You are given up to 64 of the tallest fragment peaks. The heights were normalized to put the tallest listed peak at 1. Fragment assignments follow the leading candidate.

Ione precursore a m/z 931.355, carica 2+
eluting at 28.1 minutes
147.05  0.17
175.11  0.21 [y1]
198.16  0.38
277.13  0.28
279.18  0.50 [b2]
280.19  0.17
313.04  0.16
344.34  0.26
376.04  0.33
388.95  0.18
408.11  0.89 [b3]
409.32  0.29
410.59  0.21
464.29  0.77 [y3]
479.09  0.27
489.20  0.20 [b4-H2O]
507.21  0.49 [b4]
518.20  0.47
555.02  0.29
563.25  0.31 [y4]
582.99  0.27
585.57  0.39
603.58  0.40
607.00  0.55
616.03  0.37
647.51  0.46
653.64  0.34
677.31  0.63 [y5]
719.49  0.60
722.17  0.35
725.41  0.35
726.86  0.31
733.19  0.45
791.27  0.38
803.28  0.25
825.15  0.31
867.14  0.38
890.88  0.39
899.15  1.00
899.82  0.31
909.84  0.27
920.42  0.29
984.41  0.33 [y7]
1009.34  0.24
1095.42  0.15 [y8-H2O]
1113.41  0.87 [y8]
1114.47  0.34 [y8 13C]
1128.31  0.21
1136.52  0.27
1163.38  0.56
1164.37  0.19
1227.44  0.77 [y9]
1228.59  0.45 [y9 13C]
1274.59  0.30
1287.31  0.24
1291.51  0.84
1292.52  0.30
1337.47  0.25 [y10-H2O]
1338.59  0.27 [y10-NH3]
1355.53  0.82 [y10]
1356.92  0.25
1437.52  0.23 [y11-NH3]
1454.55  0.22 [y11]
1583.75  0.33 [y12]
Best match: M(ox)MEVQNEC(cam)M(ox)NVC(cam)ER (confidence 0.70) / MM(ox)EVQNEC(cam)M(ox)NVC(cam)ER (confidence 0.30)
The peaks do not settle the modification site.
Source protein: Beta-crystallin B1 (crybb1, Q6DGZ8); Protein positions: 55-68

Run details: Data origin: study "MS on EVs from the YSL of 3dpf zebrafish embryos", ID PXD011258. The sample is from Danio rerio. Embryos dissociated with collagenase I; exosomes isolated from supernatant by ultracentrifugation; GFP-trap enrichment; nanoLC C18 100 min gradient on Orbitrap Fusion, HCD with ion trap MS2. The proteins had been digested by trypsin. Note that the data were acquired on LTQ Orbitrap with HCD fragmentation. Fragment tolerance: 0.5 m/z.